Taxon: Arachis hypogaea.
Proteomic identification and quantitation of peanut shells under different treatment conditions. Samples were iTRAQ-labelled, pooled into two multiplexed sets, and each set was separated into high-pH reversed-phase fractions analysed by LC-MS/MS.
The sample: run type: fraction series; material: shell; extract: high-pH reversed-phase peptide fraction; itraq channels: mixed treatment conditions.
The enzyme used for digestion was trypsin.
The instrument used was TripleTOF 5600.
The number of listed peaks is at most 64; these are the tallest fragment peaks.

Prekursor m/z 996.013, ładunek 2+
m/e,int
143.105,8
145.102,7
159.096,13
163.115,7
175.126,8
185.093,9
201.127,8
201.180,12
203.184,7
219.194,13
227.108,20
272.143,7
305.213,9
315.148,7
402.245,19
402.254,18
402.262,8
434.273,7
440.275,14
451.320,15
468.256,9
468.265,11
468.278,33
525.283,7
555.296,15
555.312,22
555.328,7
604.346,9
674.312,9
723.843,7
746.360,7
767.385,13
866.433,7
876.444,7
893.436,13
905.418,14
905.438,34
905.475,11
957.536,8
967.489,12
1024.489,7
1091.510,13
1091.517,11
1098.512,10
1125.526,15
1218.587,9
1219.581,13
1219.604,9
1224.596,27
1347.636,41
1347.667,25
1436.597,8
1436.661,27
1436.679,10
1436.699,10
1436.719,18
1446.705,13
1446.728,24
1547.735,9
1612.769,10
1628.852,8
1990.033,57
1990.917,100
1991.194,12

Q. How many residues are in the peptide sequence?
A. Residue count: 15.

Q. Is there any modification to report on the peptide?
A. Yes (an iTRAQ 8-plex tag on the N-terminus).

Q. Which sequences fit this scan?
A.
#1 [iTRAQ8plex]-YSPDVTMFASADLNR | 99%

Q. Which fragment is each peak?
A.
402.25,y3
893.44,y8
1024.49,y9
1125.53,y10
1224.60,y11
1436.68,y13
468.28,b1
555.31,b2
767.39,b4
967.49,b6
440.28,a1
305.21,tag ion